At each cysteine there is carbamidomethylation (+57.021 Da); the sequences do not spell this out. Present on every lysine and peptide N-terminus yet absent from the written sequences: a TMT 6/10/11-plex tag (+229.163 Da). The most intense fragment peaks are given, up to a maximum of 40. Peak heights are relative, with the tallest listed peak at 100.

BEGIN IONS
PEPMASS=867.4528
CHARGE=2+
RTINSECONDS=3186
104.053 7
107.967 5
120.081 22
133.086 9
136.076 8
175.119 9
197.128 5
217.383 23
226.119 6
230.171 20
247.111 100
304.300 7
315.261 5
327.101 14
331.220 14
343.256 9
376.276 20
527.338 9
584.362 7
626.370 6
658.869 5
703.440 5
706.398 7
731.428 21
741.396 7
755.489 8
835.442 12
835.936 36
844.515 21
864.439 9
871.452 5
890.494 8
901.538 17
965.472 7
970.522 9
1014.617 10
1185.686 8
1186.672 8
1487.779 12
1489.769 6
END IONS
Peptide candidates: {"TPVGFIGLGNMGNPM": "high"}
Elemental formula: C74[13C]4H125N18[15N]O21S2
Calculated monoisotopic mass: 1732.8843 Da
Intensity explained: 53%
Bond coverage: 9 of 14
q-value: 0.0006
Protein: 3-hydroxyisobutyrate dehydrogenase, mitochondrial (Hibadh, P29266)
Protein positions: 39-53
Organism: Rattus norvegicus
Measured neutral mass: 1732.891 Da
Peptide ends: one end was not made by the enzyme
Order not fixed by the main ion series: P2-V3, G9-N10, M11-N13, P14-M15
Ion assignments: immonium M 104.05, immonium F 120.08, internal-PV 197.13, intact tag 230.17, y2 247.11, b1 331.22, b3 527.34, b4 584.36, a5 703.44, b5 731.43, b6 844.52, b7 901.54, b8 1014.62, b10 1185.69, b13 1487.78

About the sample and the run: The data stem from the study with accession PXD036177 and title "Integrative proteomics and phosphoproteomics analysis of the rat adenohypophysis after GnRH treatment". organism=Rattus norvegicus. Conditions of this sample: material: adenohypophysis; multiplexed conditions: negative control and GnRH (gonadorelin) treated. Digestion protease: trypsin. The measurements used Q Exactive HF as the mass spectrometer and HCD for fragmentation.